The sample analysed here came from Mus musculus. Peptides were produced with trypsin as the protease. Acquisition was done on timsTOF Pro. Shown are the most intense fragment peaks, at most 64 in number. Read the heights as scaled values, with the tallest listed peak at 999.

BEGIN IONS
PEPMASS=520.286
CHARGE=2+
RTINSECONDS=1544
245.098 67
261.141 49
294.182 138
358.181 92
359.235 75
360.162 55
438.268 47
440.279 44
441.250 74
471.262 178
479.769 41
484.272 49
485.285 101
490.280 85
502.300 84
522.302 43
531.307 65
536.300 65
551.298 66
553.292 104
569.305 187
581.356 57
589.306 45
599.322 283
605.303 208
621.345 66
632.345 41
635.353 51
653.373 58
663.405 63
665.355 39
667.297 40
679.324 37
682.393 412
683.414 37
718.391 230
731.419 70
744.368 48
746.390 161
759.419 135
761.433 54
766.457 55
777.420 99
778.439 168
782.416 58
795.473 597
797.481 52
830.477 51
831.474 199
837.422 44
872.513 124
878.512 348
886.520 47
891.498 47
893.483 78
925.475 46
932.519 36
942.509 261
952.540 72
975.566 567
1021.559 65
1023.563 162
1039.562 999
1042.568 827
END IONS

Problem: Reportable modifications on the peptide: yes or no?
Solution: Yes. Mods: oxidation on M2.

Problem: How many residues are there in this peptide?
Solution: 8 residues in total.

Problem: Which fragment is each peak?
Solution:
mz,ion
245.098,b2
294.182,y2
358.181,b3
441.250,y3
471.262,b4
502.300,internal-LLQF
551.298,y4-18
569.305,y4
599.322,b5
665.355,y5-17
682.393,y5
718.391,a6
746.390,b6
778.439,y6-17
795.473,y6
878.512,y7-64
925.475,y7-17
942.509,y7
1039.562,precursor

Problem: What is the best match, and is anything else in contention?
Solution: PM[Oxidation]LLQFFK (prob. 99%)

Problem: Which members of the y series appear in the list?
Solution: y2, y3, y4, y5, y6 and y7.

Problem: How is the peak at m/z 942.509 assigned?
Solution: The ion at m/z 942.509 is y7, corresponding to the last 7 residues (MLLQFFK), charge 1+.